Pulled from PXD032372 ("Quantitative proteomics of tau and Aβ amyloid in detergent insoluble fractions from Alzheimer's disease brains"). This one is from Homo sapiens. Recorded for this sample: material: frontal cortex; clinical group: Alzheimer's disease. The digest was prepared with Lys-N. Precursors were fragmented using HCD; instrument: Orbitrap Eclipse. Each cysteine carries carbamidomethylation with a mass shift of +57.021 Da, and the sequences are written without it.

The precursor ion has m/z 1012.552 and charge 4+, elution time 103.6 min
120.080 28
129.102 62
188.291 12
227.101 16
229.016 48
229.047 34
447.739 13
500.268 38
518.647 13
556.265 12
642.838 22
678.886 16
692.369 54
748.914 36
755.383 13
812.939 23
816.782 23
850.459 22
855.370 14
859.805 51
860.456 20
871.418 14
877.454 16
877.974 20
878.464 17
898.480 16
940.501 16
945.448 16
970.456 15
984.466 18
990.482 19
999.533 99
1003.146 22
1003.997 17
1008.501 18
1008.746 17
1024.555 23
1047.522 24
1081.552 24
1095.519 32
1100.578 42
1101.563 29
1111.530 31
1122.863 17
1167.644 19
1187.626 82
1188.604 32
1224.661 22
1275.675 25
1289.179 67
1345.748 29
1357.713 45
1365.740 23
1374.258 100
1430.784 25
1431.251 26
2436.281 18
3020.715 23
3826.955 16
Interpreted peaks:
* 999.533 = y9
* 500.268 = y9++
* 1100.578 = y10
* 1187.626 = y11
* 1357.713 = y13
* 1024.555 = b9
* 642.838 = b11++
* 692.369 = b12++
* 748.914 = b13++
* 812.939 = b14++
* 877.454 = b15++
* 1167.644 = b20++
* 1224.661 = b21++
* 816.782 = b21+++
* 1289.179 = b22++
* 859.805 = b22+++
* 1345.748 = b23++
* 1374.258 = b24++
* 1430.784 = b25++
* 120.080 = b3-H2O++
* 1365.740 = b12-H2O
* 227.101 = int(PE)
Matches:
* KAGPHKEIYPYVIQELRPTLNELGISTPEELGLDKV (fairly confident, 90%)
Modified residues: none
Matched intensity: 53%
Measured neutral mass: 4046.179 Da
Residues the ladder does not order: K1-Y9, P10-Y11, L16-L20, P28-V36